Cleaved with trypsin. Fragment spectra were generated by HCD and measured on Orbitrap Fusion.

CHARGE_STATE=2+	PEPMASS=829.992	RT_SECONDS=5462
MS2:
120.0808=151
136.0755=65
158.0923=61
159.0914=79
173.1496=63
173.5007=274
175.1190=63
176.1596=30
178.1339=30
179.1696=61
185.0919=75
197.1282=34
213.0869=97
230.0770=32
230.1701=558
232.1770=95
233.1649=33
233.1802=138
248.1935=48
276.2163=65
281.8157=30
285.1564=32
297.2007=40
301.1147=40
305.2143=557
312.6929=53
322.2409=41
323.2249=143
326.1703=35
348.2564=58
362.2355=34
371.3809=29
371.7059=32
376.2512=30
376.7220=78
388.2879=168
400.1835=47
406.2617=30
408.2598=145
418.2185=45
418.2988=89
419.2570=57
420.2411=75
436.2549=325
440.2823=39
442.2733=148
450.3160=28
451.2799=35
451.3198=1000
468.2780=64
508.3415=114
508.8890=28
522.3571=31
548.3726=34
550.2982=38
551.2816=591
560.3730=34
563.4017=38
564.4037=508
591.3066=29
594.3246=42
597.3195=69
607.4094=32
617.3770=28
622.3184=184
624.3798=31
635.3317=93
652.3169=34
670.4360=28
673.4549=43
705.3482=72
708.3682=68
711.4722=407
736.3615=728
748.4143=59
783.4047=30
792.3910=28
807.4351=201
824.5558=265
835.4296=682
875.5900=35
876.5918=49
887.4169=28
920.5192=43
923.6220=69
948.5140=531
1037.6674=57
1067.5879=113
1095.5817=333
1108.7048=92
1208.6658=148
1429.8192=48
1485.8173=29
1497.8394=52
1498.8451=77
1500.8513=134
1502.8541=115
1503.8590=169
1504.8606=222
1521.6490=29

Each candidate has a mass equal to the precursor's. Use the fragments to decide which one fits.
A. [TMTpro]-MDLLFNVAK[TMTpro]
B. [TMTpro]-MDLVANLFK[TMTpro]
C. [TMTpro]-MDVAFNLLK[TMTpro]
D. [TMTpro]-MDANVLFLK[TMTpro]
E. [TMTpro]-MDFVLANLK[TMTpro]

The peptide is [TMTpro]-MDANVLFLK[TMTpro] (D). Matching the b and y ions to the spectrum gives 6 for A, 7 for B, 7 for C, 15 for D and 7 for E.

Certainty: very strong
Assigned peaks:
m/z 120.0808: imm(F)
m/z 285.1564: ANV internal
m/z 301.1147: DAN internal
m/z 305.2143: cleaved tag
m/z 400.1835: DANV internal
m/z 408.2598: a(1)
m/z 436.2549: b(1)
m/z 451.3198: y(1)
m/z 551.2816: b(2)
m/z 564.4037: y(2)
m/z 594.3246: a(3)
m/z 622.3184: b(3)
m/z 708.3682: a(4)
m/z 711.4722: y(3)
m/z 736.3615: b(4)
m/z 807.4351: a(5)
m/z 824.5558: y(4)
m/z 835.4296: b(5)
m/z 920.5192: a(6)
m/z 923.6220: y(5)
m/z 948.5140: b(6)
m/z 1037.6674: y(6)
m/z 1067.5879: a(7)
m/z 1095.5817: b(7)
m/z 1108.7048: y(7)
m/z 1208.6658: b(8)